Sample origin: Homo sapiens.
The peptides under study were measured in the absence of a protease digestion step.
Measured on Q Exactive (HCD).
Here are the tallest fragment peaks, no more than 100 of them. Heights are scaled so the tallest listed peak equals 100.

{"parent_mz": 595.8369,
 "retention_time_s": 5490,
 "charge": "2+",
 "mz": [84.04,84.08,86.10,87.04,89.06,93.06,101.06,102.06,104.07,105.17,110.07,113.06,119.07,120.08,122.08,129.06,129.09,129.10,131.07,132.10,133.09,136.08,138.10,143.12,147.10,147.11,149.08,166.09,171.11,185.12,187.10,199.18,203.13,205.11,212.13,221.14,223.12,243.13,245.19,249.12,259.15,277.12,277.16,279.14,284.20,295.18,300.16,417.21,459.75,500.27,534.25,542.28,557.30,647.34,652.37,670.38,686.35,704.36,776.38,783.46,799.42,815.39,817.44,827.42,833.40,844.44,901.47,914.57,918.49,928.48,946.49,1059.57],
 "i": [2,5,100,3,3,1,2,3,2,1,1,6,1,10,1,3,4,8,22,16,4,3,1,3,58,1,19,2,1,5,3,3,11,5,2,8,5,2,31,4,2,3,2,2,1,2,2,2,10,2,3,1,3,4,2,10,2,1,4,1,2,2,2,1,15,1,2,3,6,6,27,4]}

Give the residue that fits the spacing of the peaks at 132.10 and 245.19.
The spacing comes out at 113.09. That corresponds to leucine or isoleucine (L/I), residue mass 113.08.

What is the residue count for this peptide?
Residues: 10.

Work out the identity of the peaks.
84.04 = imm E-H2O | 84.08 = imm K-NH3 | 86.10 = imm L/I | 102.06 = imm E | 120.08 = imm F | 132.10 = y1 | 143.12 = internal-GI-CO | 171.11 = internal-GI | 243.13 = internal-EL | 245.19 = y2 | 249.12 = a2 | 277.12 = b2 | 284.20 = internal-GIL | 300.16 = internal-LEG | 417.21 = b7²⁺ | 500.27 = internal-EKEL | 534.25 = b4 | 647.34 = b5 | 776.38 = b6 | 815.39 = b7-H2O | 833.40 = b7 | 918.49 = a8 | 928.48 = b8-H2O | 946.49 = b8 | 1059.57 = b9

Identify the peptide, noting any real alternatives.
1. FEKELEGILL: 99%

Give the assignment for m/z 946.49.
m/z 946.49 = b8; the first 8 residues (FEKELEGI), charge 1+.

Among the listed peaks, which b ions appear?
b2, b4, b5, b6, b7, b8 and b9.